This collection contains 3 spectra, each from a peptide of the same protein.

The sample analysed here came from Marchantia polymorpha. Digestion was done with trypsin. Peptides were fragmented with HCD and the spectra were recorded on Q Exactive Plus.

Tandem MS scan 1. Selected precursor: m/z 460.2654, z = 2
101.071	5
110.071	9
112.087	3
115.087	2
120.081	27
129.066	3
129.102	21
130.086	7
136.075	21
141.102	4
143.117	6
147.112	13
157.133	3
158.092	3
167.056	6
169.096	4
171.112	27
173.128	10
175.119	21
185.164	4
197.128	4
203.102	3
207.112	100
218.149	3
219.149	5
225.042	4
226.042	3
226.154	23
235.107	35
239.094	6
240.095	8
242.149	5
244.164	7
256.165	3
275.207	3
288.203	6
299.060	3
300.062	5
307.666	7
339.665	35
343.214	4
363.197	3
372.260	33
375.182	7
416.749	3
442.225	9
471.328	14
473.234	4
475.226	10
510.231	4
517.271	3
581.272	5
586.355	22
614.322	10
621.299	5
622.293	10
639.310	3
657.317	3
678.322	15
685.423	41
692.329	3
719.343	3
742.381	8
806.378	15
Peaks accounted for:
mz,ion
147.112,y1
275.207,y2
372.260,y3
471.328,y4
586.355,y5
685.423,y6
343.214,y6++
416.749,y7++
235.107,b2
129.102,y1-H2O
130.086,y1-NH3
207.112,a2
197.128,internal VP
226.154,internal PK
120.081,imm(F)
Proposed sequence: SFVDVPKK (very high, 99%)

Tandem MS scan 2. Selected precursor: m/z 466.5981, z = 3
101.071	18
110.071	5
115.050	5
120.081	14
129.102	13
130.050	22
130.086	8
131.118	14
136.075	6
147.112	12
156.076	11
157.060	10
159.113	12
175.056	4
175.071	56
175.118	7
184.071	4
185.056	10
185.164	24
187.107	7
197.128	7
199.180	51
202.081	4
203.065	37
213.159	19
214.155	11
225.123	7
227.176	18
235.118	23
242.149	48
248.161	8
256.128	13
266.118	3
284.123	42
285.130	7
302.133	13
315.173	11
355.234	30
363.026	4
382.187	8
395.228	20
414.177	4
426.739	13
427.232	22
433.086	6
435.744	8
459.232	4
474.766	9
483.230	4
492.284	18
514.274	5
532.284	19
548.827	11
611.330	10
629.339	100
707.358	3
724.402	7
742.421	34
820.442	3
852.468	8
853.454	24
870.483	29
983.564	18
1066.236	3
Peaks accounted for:
mz,ion
147.112,y1
248.161,y2
395.228,y3
532.284,y4
629.339,y5
315.173,y5++
742.421,y6
870.483,y7
435.744,y7++
983.564,y8
492.284,y8++
548.827,y9++
203.065,b2
302.133,b3
129.102,y1-H2O
130.086,y1-NH3
514.274,y4-H2O
611.330,y5-H2O
852.468,y7-H2O
853.454,y7-NH3
426.739,y7-H2O++
427.232,y7-NH3++
185.056,b2-H2O
284.123,b3-H2O
175.071,a2
159.113,internal SV-CO
185.164,internal VL-CO
187.107,internal SV
199.180,internal LL-CO
213.159,internal VL
214.155,internal LQ-CO
227.176,internal LL
235.118,internal PH
242.149,internal LQ
355.234,internal LLQ
382.187,internal PHF
483.230,internal PHFT
101.071,imm(Q)
110.071,imm(H)
120.081,imm(F)
Proposed sequence: DSVLLQLPHFTK (very high, 99%)

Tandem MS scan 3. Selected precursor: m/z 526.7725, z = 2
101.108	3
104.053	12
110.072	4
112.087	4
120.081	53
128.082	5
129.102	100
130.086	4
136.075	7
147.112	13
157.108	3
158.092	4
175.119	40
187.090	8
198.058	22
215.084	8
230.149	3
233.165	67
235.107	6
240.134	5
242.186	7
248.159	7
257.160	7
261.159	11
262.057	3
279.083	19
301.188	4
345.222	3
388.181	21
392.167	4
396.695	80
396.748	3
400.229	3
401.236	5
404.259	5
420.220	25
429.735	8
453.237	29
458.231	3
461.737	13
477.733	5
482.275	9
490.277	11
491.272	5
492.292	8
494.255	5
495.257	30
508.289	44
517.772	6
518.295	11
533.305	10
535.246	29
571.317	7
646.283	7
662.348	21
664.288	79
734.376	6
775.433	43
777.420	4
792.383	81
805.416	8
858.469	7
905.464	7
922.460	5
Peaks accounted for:
mz,ion
175.119,y1
420.220,y4
535.246,y5
664.288,y6
792.383,y7
396.695,y7++
905.464,y8
453.237,y8++
261.159,b2
518.295,b4
157.108,y1-H2O
158.092,y1-NH3
646.283,y6-H2O
388.181,y7-NH3++
233.165,a2
242.186,internal LK
101.108,imm(K)
112.087,imm(R-NH3)
120.081,imm(F)
Proposed sequence: FLKEDSASR (very high, 99%)
Apparently also in the isolation window: MM[+15.9949]IEETKR [z=2] - b2 279.083, b3 392.167, y3 404.259, y4 533.305, y5 662.348, y6 775.433, y7 922.460

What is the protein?
RNA helicase (AXG93_1130s1780, A0A176VG96).